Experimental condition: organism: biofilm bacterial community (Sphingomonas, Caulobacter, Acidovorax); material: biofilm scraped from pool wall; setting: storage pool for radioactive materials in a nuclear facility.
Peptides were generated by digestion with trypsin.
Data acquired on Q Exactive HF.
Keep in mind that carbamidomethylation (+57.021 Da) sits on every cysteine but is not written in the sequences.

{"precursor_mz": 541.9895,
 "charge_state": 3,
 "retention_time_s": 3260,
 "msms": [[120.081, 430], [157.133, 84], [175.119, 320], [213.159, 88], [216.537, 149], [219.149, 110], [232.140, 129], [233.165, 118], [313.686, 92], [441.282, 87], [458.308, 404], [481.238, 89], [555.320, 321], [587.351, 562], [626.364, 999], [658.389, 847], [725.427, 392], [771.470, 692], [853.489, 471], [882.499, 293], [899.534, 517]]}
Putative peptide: KGAALNAVQIAELLGR, 99%
Modified residues: none | Formula: C71H126N22O21 | Calculated monoisotopic mass: 1622.9468 Da | Intensity explained: 91% | Backbone bonds with an ion: 10 of 15 | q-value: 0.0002 | Order taken from the database: K1-L5
Explained peaks:
- b3-18^2+, 120.081
- y1, 175.119
- y2, 232.140
- b7^2+, 313.686
- b5, 441.282
- y4, 458.308
- b6, 555.320
- y5, 587.351
- b7, 626.364
- y6, 658.389
- b8, 725.427
- y7, 771.470
- b9, 853.489
- y8-17, 882.499
- y8, 899.534